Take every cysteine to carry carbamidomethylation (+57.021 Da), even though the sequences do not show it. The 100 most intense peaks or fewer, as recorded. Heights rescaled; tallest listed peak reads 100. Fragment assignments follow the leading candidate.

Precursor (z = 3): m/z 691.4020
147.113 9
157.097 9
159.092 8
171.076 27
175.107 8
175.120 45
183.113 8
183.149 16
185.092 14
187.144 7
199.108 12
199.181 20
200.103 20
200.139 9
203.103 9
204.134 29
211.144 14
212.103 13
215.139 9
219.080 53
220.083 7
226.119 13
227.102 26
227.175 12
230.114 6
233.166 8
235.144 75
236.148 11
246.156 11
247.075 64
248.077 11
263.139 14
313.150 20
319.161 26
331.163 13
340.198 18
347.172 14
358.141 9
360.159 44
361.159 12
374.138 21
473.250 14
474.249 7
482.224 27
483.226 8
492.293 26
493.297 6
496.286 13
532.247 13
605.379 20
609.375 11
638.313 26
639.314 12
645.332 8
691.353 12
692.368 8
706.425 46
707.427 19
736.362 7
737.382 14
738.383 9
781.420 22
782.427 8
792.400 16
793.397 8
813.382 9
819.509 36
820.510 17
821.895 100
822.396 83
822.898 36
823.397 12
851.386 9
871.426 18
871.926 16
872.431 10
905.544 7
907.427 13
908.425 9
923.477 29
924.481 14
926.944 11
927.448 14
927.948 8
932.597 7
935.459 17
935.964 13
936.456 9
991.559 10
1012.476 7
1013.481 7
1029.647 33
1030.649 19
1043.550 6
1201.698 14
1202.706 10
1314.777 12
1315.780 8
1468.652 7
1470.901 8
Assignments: y1 +R 175.12, y2 +A 246.16, y4 +FV 492.29, y5 +L 605.38, y6 +T 706.43, y7 +L 819.51, y8 +L 932.60, y9 +P 1029.65, y11 +GD 1201.70, y12 +I 1314.78, y17++ 905.54, b2 +YV 263.14, b10 1043.55, a2 235.14, internal PNK 340.20, internal PNKGV 496.29, internal PNKGVI 609.38, a2 isotope 236.15, y4 isotope 493.30, y6 isotope 707.43, y7 isotope 820.51, y9 isotope 1030.65, y11 isotope 1202.71, y12 isotope 1315.78
Ranking:
* YVPNKGVIGDPLLTLFVAR, firm, 99%
Molecular formula: C98H158N24O25; Theoretical neutral mass: 2071.1830 Da; Mass error: +0.6 ppm; Explained intensity: 27%; Protein match: U11/U12 small nuclear ribonucleoprotein 35 kDa protein (SNRNP35, Q16560)

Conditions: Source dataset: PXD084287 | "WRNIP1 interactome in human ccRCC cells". Taxon: Homo sapiens. MG132-treated (6 h) 786-O cells lysed in NETN buffer; anti-WRNIP1 immunoprecipitation with protein A/G beads; SDS-PAGE, in-gel trypsin digestion; nanoLC (EASY-nLC 1000) on Q Exactive. Conditions of this sample: strain: 786-O; material: cell lysate immunoprecipitate; health: clear cell renal cell carcinoma; treatment: MG132; time: 6 h; extract: anti-WRNIP1 immunoprecipitation. Proteolysis was carried out with trypsin. Note that the data were acquired on Q Exactive HF with HCD fragmentation.